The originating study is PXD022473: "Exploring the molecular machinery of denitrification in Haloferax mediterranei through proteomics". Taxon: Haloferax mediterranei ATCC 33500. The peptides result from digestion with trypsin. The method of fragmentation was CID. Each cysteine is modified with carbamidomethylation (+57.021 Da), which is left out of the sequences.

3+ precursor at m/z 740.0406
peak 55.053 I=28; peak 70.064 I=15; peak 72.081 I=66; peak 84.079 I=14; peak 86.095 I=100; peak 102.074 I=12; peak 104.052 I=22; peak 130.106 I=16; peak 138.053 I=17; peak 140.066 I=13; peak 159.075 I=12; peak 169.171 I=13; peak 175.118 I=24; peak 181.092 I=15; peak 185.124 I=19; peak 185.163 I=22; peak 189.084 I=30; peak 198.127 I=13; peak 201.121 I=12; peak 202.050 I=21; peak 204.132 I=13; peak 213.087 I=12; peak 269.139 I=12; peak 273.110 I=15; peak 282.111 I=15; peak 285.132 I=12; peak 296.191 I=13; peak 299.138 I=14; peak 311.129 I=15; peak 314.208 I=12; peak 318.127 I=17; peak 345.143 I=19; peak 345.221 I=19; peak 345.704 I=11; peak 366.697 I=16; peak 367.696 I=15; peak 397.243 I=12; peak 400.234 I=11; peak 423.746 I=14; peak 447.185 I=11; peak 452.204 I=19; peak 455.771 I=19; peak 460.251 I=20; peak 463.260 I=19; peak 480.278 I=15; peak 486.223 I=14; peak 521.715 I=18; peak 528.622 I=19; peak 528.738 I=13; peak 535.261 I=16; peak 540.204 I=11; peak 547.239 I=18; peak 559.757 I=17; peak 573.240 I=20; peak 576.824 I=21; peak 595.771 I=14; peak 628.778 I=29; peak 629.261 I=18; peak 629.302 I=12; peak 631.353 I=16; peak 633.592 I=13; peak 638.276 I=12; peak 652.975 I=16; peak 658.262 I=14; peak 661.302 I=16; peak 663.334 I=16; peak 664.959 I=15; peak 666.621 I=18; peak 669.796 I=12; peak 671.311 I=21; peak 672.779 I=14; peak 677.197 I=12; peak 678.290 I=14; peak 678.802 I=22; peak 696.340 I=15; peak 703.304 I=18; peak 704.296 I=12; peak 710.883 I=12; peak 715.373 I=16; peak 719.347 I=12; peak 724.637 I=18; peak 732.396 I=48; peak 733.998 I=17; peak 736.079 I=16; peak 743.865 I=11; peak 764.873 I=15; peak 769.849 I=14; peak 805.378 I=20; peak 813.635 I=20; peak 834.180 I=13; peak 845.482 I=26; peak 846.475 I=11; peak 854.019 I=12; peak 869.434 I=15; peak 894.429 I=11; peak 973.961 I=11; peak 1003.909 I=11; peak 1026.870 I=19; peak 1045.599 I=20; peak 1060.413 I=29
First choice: STEGAQQGDDAITVLTK(+43.01)DGLR
Estimated probability: 90%
Could also be: n/a
PTMs: carbamylation on K17 | Calculated mass: 2217.0873 Da | Mass error: +5.7 ppm | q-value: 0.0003 | Protein: Membrane protease subunit, stomatin/prohibitin (hflC, I3R0Y1) | Protein positions: 92-112 | Measured neutral mass: 2217.100 Da
Fragment assignments:
m/z 72.081: immonium V
m/z 86.095: immonium L/I
m/z 175.118: y1+
m/z 189.084: b2+
m/z 314.208: internal ITV
m/z 318.127: b3+
m/z 345.221: y3+
m/z 366.697: y6++
m/z 460.251: y4+
m/z 631.353: y5+
m/z 715.373: y6-NH3+
m/z 732.396: y6+
m/z 845.482: y7+
m/z 1045.599: y9+
m/z 1060.413: b11+